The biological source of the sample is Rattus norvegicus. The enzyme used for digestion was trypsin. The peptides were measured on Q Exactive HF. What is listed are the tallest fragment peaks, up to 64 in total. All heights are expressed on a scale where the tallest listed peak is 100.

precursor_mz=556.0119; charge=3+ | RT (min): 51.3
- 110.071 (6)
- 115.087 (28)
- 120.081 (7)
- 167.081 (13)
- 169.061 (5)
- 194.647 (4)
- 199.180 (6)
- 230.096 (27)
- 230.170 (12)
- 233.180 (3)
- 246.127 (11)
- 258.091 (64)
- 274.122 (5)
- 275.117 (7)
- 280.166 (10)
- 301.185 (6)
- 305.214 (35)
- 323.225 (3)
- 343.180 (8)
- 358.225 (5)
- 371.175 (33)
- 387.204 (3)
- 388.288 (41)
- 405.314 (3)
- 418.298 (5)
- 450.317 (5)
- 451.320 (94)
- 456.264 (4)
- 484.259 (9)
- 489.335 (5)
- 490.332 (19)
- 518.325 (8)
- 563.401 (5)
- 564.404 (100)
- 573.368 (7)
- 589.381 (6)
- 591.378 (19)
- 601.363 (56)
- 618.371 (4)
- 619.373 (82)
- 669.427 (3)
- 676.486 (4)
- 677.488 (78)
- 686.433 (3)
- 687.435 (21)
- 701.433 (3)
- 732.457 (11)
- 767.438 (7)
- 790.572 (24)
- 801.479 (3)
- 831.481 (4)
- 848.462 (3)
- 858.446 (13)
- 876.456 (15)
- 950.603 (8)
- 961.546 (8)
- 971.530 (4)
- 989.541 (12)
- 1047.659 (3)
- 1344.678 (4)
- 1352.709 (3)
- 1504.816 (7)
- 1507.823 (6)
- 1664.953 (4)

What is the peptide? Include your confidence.
* (tmtpro)-LC(cam)SPNLLIK(tmtpro) - 98%

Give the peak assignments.
y1 = 451.320, y2 = 564.404, y3 = 677.488, y4 = 790.572, b1 = 418.298, b5 = 876.456, b6 = 989.541, b5-H2O = 858.446, b6-H2O = 971.530, a5 = 848.462, a6 = 961.546, tag ion = 305.214

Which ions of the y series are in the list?
y1, y2, y3 and y4.

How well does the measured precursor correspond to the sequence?
theoretical_mz=556.0121; error=-0.3 ppm.

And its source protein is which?
RCG25620 (rCG_25620, A6I247), residues 43 to 51.

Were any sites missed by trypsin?
No.